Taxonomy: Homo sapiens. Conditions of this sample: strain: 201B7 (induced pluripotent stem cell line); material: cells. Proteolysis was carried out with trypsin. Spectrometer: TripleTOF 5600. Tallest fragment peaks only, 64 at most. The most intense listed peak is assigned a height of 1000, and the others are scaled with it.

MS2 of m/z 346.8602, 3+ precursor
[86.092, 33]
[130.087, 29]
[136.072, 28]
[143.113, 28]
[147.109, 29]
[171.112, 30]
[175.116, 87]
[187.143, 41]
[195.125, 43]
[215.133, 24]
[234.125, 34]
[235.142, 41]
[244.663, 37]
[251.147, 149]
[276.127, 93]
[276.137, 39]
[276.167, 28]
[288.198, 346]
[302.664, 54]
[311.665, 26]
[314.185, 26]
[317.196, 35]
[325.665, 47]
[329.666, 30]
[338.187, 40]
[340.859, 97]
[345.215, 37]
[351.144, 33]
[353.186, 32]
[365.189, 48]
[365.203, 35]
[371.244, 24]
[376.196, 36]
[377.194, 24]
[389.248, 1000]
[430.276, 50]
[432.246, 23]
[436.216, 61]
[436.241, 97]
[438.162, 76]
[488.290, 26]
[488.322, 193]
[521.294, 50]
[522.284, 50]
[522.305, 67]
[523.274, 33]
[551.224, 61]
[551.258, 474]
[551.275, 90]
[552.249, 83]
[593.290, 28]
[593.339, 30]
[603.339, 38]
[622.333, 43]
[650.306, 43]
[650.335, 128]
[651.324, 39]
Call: IHNADVTLR
Estimated probability: 99%
Other possibilities: none
Modifications: none; Molecular formula: C44H75N15O14; Theoretical neutral mass: 1037.5618 Da; Precursor error: -2.9 ppm; Bonds covered: 7 of 8; Organism: Homo sapiens; Precursor neutral mass: 1037.559 Da; Residues whose order the peaks leave open: I1-H2
What each peak is:
| m/z | ion |
|---|---|
| 389.248 | y3 |
| 551.258 | b5 |
| 288.198 | y2 |
| 488.322 | y4 |
| 251.147 | b2 |
| 650.335 | b6 |
| 340.859 | precursor-H2O+++ |
| 175.116 | y1 |
| 365.189 | b3 |
| 325.665 | b6++ |
| 622.333 | a6 |
| 276.137 | b5++ |
| 603.339 | y5 |
| 244.663 | y4++ |
| 376.196 | b7++ |
| 371.244 | y3-H2O |